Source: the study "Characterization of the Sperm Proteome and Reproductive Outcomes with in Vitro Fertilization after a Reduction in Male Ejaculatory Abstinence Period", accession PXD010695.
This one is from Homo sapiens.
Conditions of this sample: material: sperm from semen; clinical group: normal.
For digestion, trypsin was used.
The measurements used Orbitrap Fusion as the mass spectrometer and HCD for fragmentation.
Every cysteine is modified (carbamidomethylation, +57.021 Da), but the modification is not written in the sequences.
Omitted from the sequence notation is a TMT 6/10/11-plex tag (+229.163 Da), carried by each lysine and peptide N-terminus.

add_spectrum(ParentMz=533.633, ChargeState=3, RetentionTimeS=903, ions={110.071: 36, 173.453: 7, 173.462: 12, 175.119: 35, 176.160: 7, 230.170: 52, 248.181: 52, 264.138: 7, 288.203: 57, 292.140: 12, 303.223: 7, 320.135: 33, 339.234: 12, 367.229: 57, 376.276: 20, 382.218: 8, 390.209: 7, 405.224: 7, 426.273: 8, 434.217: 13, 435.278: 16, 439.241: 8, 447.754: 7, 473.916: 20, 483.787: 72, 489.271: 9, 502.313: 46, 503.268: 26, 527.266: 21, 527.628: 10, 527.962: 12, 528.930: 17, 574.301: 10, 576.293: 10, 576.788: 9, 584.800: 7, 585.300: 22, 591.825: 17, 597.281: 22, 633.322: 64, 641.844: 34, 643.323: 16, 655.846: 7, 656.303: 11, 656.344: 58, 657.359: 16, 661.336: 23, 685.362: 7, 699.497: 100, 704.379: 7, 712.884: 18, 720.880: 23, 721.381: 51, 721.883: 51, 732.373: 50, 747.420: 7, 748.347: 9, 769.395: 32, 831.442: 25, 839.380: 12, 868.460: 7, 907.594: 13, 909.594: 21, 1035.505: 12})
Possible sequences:
- TYKN[+0.9840]SEELR (0.95)
Mods: deamidation on N4 | Chemical formula: C64[13C]8H117N15[15N]2O23 | Calculated mass: 1597.8717 Da | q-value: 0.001 | Source protein: Proteasome inhibitor PI31 subunit (PSMF1, Q92530) | Species: Homo sapiens | Order taken from the database: T1-K3, S5-E6
Fragment matches: 483.79 -> b4++, 633.32 -> y5, 656.34 -> b7++, 288.20 -> y2, 230.17 -> tag ion, 175.12 -> y1, 712.88 -> b8++, 591.83 -> b6++, 527.96 -> precursor-H2O+++ iso1, 527.63 -> precursor-H2O+++, 748.35 -> y6, 426.27 -> b3++, 704.38 -> b8-NH3++, 303.22 -> a1